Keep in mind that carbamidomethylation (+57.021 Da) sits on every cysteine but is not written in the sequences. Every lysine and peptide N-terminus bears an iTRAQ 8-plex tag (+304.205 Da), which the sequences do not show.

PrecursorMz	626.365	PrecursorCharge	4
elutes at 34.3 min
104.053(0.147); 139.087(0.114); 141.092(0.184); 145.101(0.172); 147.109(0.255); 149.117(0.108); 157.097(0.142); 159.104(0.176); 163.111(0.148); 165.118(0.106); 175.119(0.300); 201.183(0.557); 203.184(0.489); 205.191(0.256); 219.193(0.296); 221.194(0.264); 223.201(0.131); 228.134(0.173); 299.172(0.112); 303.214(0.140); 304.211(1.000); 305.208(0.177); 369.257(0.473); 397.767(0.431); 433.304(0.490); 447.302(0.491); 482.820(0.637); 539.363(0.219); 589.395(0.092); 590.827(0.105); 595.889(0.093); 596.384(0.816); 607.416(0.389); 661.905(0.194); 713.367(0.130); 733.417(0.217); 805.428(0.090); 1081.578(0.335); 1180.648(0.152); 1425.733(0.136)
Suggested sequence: KGVAINMVTEEDKR [confident]
Elemental formula: C87[13C]21H188N29[15N]3O32S; Monoisotopic mass: 2501.4404 Da; Share of listed intensity explained: 59%; Bonds covered: 10 of 13; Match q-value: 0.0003; Observed mass: 2501.431 Da; Stretches of unproven order: T9-D12
Peak identities:
104.053(0.147) M immonium; 139.087(0.114) ?; 141.092(0.184) ?; 145.101(0.172) ?; 147.109(0.255) ?; 149.117(0.108) ?; 157.097(0.142) internal GV; 159.104(0.176) ?; 163.111(0.148) ?; 165.118(0.106) ?; 175.119(0.300) y1; 201.183(0.557) ?; 203.184(0.489) ?; 205.191(0.256) ?; 219.193(0.296) ?; 221.194(0.264) ?; 223.201(0.131) ?; 228.134(0.173) internal IN; 299.172(0.112) internal AIN; 303.214(0.140) ?; 304.211(1.000) y2++; 305.208(0.177) ?; 369.257(0.473) b1++; 397.767(0.431) b2++; 433.304(0.490) ?; 447.302(0.491) b3++; 482.820(0.637) b4++; 539.363(0.219) b5++; 589.395(0.092) ?; 590.827(0.105) y7++; 595.889(0.093) ?; 596.384(0.816) b6++; 607.416(0.389) y2; 661.905(0.194) b7++; 713.367(0.130) y9++; 733.417(0.217) ?; 805.428(0.090) y11++; 1081.578(0.335) y6; 1180.648(0.152) y7; 1425.733(0.136) y9

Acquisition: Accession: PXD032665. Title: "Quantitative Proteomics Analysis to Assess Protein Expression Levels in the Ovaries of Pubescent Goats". This sample is of Capra hircus origin. Experimental condition: strain: Anhui white goat; material: ovary; itraq mix: prepubertal and pubertal ovaries. Digested with trypsin. Which instrument? Q Exactive HF.